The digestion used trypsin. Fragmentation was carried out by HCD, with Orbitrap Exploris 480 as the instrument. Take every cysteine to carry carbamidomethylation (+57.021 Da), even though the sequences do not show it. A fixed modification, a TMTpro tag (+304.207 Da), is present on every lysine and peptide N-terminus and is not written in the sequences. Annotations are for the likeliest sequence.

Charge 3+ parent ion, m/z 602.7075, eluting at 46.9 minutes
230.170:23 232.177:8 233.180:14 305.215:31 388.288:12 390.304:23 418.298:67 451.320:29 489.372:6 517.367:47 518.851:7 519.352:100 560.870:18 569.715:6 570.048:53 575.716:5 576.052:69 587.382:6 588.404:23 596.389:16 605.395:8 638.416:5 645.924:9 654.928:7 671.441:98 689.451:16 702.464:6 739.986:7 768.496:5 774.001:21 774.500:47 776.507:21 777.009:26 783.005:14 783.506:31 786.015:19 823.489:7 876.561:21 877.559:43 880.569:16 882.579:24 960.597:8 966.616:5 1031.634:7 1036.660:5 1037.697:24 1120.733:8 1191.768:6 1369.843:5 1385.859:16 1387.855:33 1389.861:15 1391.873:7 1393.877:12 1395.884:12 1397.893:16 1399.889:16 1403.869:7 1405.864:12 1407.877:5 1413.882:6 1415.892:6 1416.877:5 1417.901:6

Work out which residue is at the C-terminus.
It is lysine (K).

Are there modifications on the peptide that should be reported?
Yes. On the peptide: phosphorylation on T4.

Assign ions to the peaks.
305.215: tag ion; 390.304: a1; 418.298: b1; 451.320: y1; 489.372: a2; 517.367: b2; 519.352: y4^2+; 560.870: y5-H3PO4^2+; 570.048: prec-H3PO4^3+; 587.382: int. PGK; 588.404: b3; 596.389: y6-H3PO4^2+; 645.924: y7-H3PO4^2+; 671.441: b4-H3PO4; 768.496: b5-H3PO4; 1037.697: y4; 1120.733: y5-H3PO4; 1191.768: y6-H3PO4

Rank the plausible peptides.
LVAT(ph)PGKK
Chance of being right: 0.99

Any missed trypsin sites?
1, C-terminal to K7.

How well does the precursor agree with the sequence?
The mass error is +0.5 ppm, as the calculated m/z is 602.7072.